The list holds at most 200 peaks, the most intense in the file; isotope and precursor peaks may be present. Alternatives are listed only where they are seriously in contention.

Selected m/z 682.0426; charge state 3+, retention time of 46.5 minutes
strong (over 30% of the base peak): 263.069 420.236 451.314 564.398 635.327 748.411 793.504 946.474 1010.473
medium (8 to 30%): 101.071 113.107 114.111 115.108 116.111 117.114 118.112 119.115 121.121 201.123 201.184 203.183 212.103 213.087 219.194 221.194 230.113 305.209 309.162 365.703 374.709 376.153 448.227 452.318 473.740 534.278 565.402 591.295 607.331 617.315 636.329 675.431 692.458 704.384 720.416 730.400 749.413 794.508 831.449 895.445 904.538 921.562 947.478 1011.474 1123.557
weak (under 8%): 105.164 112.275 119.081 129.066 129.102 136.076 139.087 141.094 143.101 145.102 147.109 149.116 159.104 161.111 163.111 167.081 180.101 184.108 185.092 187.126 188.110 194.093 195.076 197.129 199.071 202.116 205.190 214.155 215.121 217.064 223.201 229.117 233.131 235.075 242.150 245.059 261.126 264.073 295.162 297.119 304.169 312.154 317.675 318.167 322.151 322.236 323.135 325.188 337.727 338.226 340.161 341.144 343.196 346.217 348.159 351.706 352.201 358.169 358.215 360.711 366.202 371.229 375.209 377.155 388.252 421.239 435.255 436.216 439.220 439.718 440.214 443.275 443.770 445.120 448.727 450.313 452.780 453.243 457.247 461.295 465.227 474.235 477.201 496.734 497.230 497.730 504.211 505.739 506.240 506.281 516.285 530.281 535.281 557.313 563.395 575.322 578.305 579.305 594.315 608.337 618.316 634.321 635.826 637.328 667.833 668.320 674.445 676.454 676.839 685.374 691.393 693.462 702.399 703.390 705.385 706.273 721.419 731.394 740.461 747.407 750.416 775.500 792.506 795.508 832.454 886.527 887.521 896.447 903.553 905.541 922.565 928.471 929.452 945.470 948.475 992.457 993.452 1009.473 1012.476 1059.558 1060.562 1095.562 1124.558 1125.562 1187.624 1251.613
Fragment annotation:
y1	451.31
b3	635.33
b4	748.41
y2	564.40
b6	1010.47
M[Oxidation]D internal	263.07
y4	793.50
b6-CH4SO	946.47
b1	420.24
b3-H2O	617.32
b6 iso1	1011.47
b2	534.28
tag reporter	119.12
tag reporter	118.11
tag reporter	121.12
IM[Oxidation]D internal	376.15
b4 iso1	749.41
QT internal	230.11
y3-NH3	675.43
tag reporter	115.11
tag reporter	116.11
tag reporter	117.11
b3 iso1	636.33
tag reporter	113.11
tag reporter	114.11
b5	895.45
b4-H2O	730.40
DL-CO internal	201.12
QT-H2O internal	212.10
a4	720.42
y2 iso1	565.40
y3	692.46
b7	1123.56
y4 iso1	794.51
imm. Q	101.07
y1 iso1	452.32
y5-NH3	904.54
b6-CH4SO iso1	947.48
y5	921.56
whole tag	305.21
b5-CH4SO	831.45
a3	607.33
b4-H2O iso1	731.39
b7-CH4SO	1059.56
LQ internal	242.15
y3-H2O	674.45
b6 iso2	1012.48
b7 iso1	1124.56
b3-H2O iso1	618.32
DL internal	229.12
M[Oxidation]D internal iso1	264.07
b5 iso1	896.45
y5-H2O	903.55
QTQ-H2O internal	340.16
b2 iso1	535.28
LQT internal	343.20
b1 iso1	421.24
IM[Oxidation]D internal iso1	377.16
IM[Oxidation]-CO internal	233.13
y5 iso1	922.57
b4 iso2	750.42
y5-NH3 iso1	905.54
y10-NH3(2+)	747.41
b7-CH4SO iso1	1060.56
a4 iso1	721.42
y3 iso1	693.46
M[Oxidation]DLQ internal	504.21
b6-NH3	993.45
b5-CH4SO iso1	832.45
b3 iso2	637.33
y4-H2O	775.50
b6-H2O	992.46
LQT-H2O internal	325.19
a7	1095.56
y4-H2O(2+)	388.25
b8-CH4SO	1187.62
b6-CH4SO iso2	948.48
TIM[Oxidation]D internal	477.20
QTQ internal	358.17
b8	1251.61
y4 iso2	795.51
b7 iso2	1125.56
a3 iso1	608.34
a2	506.28
IM[Oxidation] internal	261.13
LQ-CO internal	214.16
M[Oxidation]D-CO internal	235.08
QT-CO internal	202.12
Peptide: [iTRAQ8plex]-DNTIM[Oxidation]DLQTQLK[iTRAQ8plex] (firm)
Precursor error: -3.5 ppm
Intensity explained: 72%
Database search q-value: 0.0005
Source protein: ELKS/Rab6-interacting/CAST family member 1 (Erc1, Q811U3)
Precursor neutral mass: 2043.106 Da

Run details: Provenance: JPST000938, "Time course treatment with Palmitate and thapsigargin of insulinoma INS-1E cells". Sample: Rattus rattus. Experimental condition: material: INS-1E insulinoma cells; strain: INS-1E. Proteins were cut into peptides with trypsin. Spectra were acquired by HCD fragmentation; the instrument was LTQ Orbitrap Velos.